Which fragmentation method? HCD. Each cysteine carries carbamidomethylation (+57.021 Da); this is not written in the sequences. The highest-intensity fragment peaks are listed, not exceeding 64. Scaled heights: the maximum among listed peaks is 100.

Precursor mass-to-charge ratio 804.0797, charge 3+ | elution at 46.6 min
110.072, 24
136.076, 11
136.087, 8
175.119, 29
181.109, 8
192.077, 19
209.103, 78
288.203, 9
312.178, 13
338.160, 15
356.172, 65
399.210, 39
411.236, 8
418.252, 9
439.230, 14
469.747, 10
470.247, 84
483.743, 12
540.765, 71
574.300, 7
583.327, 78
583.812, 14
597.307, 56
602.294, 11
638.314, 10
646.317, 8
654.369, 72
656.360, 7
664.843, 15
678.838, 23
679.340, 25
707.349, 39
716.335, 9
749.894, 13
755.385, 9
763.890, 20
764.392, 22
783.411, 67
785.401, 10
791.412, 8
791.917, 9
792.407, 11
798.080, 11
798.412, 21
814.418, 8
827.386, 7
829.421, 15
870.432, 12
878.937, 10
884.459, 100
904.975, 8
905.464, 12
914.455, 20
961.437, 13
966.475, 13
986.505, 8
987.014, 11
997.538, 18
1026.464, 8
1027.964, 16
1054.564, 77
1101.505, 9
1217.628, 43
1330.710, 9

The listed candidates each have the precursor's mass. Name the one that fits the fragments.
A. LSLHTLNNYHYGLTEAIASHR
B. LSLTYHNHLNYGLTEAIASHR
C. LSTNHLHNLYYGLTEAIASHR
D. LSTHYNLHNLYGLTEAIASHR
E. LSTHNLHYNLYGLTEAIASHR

The answer is D.

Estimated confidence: very high, 99%
Annotation:
m/z 884.459: y(8)
m/z 470.247: y(4)
m/z 583.327: y(5)
m/z 1054.564: y(10)
m/z 654.369: y(6)
m/z 540.765: b(9) 2+
m/z 783.411: y(7)
m/z 597.307: b(10) 2+
m/z 1217.628: y(11)
m/z 707.349: b(12) 2+
m/z 399.210: y(3)
m/z 175.119: y(1)
m/z 679.340: b(11) 2+ isotope
m/z 110.072: H immonium
m/z 678.838: b(11) 2+
m/z 764.392: b(13) 2+ isotope
m/z 798.412: precursor-NH3 3+
m/z 763.890: b(13) 2+
m/z 914.455: b(16) 2+
m/z 997.538: y(9)
m/z 829.421: b(7)
m/z 439.230: b(4)
m/z 966.475: b(8)
m/z 312.178: y(2)
m/z 483.743: b(8) 2+
m/z 136.076: Y immonium
m/z 987.014: y(17) 2+ isotope
m/z 602.294: b(5)
m/z 798.080: precursor-H2O 3+
m/z 878.937: b(15) 2+
m/z 791.917: y(14) 2+ isotope
m/z 1330.710: y(12)
m/z 755.385: b(13)-NH3 2+
m/z 716.335: b(6)
m/z 411.236: a(4)
m/z 814.418: b(14) 2+
m/z 904.975: y(16) 2+
m/z 791.412: y(14) 2+
m/z 986.505: y(17) 2+
m/z 574.300: a(5)